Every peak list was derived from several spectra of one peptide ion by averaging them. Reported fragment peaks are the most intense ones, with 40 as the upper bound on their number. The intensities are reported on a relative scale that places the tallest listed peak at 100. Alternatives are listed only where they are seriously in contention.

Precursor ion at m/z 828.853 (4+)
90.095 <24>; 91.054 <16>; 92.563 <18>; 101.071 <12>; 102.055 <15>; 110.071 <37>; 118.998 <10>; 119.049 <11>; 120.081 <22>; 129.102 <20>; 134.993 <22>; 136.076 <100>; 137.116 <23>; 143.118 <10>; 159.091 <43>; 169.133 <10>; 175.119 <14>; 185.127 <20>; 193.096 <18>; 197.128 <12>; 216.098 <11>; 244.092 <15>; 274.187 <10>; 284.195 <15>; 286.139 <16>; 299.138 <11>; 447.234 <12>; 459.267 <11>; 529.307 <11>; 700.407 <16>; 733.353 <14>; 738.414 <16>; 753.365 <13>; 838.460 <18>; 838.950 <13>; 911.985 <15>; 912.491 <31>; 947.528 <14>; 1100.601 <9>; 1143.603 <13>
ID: AGWC[+57.0215]ADYN[+0.9840]EPTSFLN[+0.9840]TMLSNSSMNTAHYK - 20%; or AGWC[+57.0215]ADYN[+0.9840]EPTSFLNTMLSN[+0.9840]SSMNTAHYK - 20%; or AGWC[+57.0215]ADYNEPTSFLN[+0.9840]TMLSN[+0.9840]SSMNTAHYK - 15%
These differ only in where the modification sits.
Marked peaks, taking the likeliest candidate: a2 = 101.071; immonium E = 102.055; immonium H = 110.071; immonium F = 120.081; y1-H2O = 129.102; immonium Y = 136.076; immonium W = 159.091; PTS internal = 286.139; y3 = 447.234; y6 = 733.353

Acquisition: The sample was taken from Escherichia coli. Fragmentation: HCD.